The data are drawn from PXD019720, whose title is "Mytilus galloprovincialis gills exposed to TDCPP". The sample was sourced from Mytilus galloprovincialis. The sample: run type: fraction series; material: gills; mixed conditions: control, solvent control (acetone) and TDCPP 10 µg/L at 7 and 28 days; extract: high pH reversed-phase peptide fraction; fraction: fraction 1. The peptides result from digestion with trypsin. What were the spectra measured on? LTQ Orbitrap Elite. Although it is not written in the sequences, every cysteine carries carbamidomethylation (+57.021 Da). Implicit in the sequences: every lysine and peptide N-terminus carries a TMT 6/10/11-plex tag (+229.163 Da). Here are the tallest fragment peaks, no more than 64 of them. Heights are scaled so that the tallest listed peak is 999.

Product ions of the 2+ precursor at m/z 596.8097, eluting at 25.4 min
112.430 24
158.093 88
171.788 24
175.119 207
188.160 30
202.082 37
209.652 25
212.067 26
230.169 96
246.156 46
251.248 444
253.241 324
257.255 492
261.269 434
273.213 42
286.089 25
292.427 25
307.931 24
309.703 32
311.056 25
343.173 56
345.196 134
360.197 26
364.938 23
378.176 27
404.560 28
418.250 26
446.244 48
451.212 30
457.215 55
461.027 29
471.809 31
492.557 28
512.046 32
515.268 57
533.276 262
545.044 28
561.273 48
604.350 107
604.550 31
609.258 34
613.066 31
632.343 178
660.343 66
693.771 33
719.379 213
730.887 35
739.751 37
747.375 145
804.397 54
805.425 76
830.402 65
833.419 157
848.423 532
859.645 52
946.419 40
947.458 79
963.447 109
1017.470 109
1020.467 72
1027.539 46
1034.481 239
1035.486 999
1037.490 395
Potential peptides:
#1 DTSVSNNAR | very high, 99%
Molecular formula: C44[13C]4H82N15[15N]O19; Calculated mass: 1191.6047 Da; Bonds covered: 8 of 8; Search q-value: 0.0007; Source protein: Metalloendopeptidase (MGAL_10B038792, A0A8B6CNH6); Position in protein: 344-352
Ions assigned:
112.430 24 unassigned
158.093 88 y1-NH3
171.788 24 unassigned
175.119 207 y1
188.160 30 unassigned
202.082 37 unassigned
209.652 25 unassigned
212.067 26 unassigned
230.169 96 tag ion
246.156 46 y2
251.248 444 unassigned
253.241 324 unassigned
257.255 492 unassigned
261.269 434 unassigned
273.213 42 unassigned
286.089 25 unassigned
292.427 25 unassigned
307.931 24 unassigned
309.703 32 unassigned
311.056 25 unassigned
343.173 56 y3-NH3
345.196 134 b1
360.197 26 y3
364.938 23 unassigned
378.176 27 unassigned
404.560 28 unassigned
418.250 26 a2
446.244 48 b2
451.212 30 unassigned
457.215 55 y4-NH3
461.027 29 unassigned
471.809 31 unassigned
492.557 28 unassigned
512.046 32 unassigned
515.268 57 b3-H2O
533.276 262 b3
545.044 28 unassigned
561.273 48 y5
604.350 107 a4
604.550 31 unassigned
609.258 34 unassigned
613.066 31 unassigned
632.343 178 b4
660.343 66 y6
693.771 33 unassigned
719.379 213 b5
730.887 35 unassigned
739.751 37 unassigned
747.375 145 y7
804.397 54 unassigned
805.425 76 a6
830.402 65 unassigned
833.419 157 b6
848.423 532 y8
859.645 52 unassigned
946.419 40 unassigned
947.458 79 b7
963.447 109 unassigned
1017.470 109 unassigned
1020.467 72 unassigned
1027.539 46 unassigned
1034.481 239 unassigned
1035.486 999 unassigned
1037.490 395 unassigned